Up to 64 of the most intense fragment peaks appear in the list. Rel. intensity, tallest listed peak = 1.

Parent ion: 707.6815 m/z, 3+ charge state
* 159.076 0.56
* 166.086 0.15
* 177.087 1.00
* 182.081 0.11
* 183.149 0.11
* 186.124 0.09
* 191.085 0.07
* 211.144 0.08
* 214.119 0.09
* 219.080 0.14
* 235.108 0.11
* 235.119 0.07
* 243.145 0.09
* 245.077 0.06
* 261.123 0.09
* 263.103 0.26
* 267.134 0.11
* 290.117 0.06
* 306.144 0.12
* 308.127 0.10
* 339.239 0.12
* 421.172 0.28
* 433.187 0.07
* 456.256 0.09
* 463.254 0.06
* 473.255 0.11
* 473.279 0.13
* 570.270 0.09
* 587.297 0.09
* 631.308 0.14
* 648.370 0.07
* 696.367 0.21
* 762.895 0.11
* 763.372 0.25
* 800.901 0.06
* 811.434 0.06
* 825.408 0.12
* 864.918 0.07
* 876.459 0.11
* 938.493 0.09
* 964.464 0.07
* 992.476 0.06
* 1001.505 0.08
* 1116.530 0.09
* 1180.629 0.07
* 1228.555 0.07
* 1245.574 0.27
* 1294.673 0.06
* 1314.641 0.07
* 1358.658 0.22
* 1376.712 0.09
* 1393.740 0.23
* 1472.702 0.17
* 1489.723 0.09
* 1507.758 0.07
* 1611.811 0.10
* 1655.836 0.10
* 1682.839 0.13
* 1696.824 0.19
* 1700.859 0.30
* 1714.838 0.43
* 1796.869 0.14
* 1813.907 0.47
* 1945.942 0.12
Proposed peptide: SAFDPLKNQDEINKNVMSA
ID confidence: high
Monoisotopic mass: 2120.0208 Da
Precursor error: +0.9 ppm
Share of listed intensity explained: 74%
Bonds covered: 13 of 18
Organism: Homo sapiens
Precursor neutral mass: 2120.023 Da
Peak identities:
- y2, 177.087
- y3, 308.127
- y7, 763.372
- y8, 876.459
- y15, 1700.859
- b2, 159.076
- b3, 306.144
- b4, 421.172
- b6, 631.308
- b9, 1001.505
- b10, 1116.530
- b11, 1245.574
- b12, 1358.658
- b13, 1472.702
- b14^2+, 800.901
- b15, 1714.838
- b16, 1813.907
- y3-H2O, 290.117
- y15-H2O, 1682.839
- y17-NH3, 1945.942
- b11-NH3, 1228.555
- b15-H2O, 1696.824
- b16-NH3, 1796.869
- b17-NH3^2+, 964.464
- int. PL-CO, 183.149
- int. NV-CO, 186.124
- int. MS-CO, 191.085
- int. PL, 211.144
- int. NV, 214.119
- int. MS, 219.080
- int. FD-CO, 235.108
- int. KN, 243.145
- int. DE, 245.077
- int. FD, 263.103
- int. PLK, 339.239
- int. NKNV, 456.256
- int. KNVM, 473.255
- int. PLKNQD, 696.367

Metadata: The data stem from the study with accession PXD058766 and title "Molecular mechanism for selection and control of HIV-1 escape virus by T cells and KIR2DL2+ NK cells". Species listed for the study: Homo sapiens and Human immunodeficiency virus 1. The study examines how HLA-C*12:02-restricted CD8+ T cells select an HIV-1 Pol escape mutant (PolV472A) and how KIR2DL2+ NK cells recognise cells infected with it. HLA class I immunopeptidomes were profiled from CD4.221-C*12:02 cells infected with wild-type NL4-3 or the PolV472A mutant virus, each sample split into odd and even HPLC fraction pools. No protease was added before measurement. These spectra were measured on Q Exactive HF.